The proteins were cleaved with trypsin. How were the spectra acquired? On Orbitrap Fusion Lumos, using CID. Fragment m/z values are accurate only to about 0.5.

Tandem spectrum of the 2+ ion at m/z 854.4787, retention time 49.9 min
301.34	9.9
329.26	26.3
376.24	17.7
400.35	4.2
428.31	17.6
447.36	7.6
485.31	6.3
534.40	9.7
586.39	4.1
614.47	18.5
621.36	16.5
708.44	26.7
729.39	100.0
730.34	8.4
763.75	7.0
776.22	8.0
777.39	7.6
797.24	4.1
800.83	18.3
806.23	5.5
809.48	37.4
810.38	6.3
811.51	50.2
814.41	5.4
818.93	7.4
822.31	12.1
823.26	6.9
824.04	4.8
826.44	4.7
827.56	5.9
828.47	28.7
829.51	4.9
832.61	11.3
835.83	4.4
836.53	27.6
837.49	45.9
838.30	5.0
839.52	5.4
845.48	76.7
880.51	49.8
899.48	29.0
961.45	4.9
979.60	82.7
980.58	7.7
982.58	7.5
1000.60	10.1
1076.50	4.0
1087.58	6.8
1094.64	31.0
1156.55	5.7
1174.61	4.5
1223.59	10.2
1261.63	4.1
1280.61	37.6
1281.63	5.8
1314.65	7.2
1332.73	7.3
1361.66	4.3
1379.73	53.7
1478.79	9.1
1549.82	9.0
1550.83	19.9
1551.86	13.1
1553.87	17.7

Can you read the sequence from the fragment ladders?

Precursor neutral mass is 1706.943 Da (m/z 854.4787, charge state 2+).

y series | from C-terminus | start H2O + H+ (19.018):
y1 376.24: +357.22 = K(+229.16)
y2 447.36: +71.12 = A
y3 534.40: +87.04 = S
y4 621.36: +86.96 = S
y5 708.44: +87.08 = S
y6 809.48: +101.04 = T
y7 880.51: +71.03 = A
y8 979.60: +99.09 = V
y9 1094.64: +115.04 = D
y10 1223.59: +128.95 = E
y11 1280.61: +57.02 = G
y12 1379.73: +99.12 = V
Gap from the last y ion to MH+: 328.22 = V with the terminal +229.16

b fragments, read from the N-terminus, starting with one proton (1.007):
b1 329.26: +328.25 = V with the terminal +229.16
b2 428.31: +99.05 = V
b3 485.31: +57.00 = G
b4 614.47: +129.16 = E
b5 729.39: +114.92 = D
b6 828.47: +99.08 = V
b7 899.48: +71.01 = A
b8 1000.60: +101.12 = T
b9 1087.58: +86.98 = S
b10 1174.61: +87.03 = S
b11 1261.63: +87.02 = S
b12 1332.73: +71.10 = A
Between the last b ion and the whole peptide (MH+ - H2O): 357.21 = K(+229.16)

(+229.16)-VVGEDVATSSSAK(+229.16), calculated mass 1706.946 Da, is the peptide that was matched.

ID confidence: confident, 99%
Peak labels: 376.24 (y(1)) | 447.36 (y(2)) | 534.40 (y(3)) | 621.36 (y(4)) | 708.44 (y(5)) | 809.48 (y(6)) | 880.51 (y(7)) | 979.60 (y(8)) | 1094.64 (y(9)) | 1223.59 (y(10)) | 1280.61 (y(11)) | 1379.73 (y(12)) | 329.26 (b(1)) | 428.31 (b(2)) | 485.31 (b(3)) | 614.47 (b(4)) | 729.39 (b(5)) | 828.47 (b(6)) | 899.48 (b(7)) | 1000.60 (b(8)) | 1087.58 (b(9)) | 1174.61 (b(10)) | 1261.63 (b(11)) | 1332.73 (b(12)) | 1076.50 (y(9)-H2O) | 1361.66 (y(12)-H2O) | 982.58 (b(8)-H2O) | 1156.55 (b(10)-H2O) | 1314.65 (b(12)-H2O) | 301.34 (a(1)) | 400.35 (a(2)) | 586.39 (a(4)) | 845.48 (prec-H2O^2) | 730.34 (b(5) isotope) | 829.51 (b(6) isotope) | 980.58 (y(8) isotope) | 1281.63 (y(11) isotope)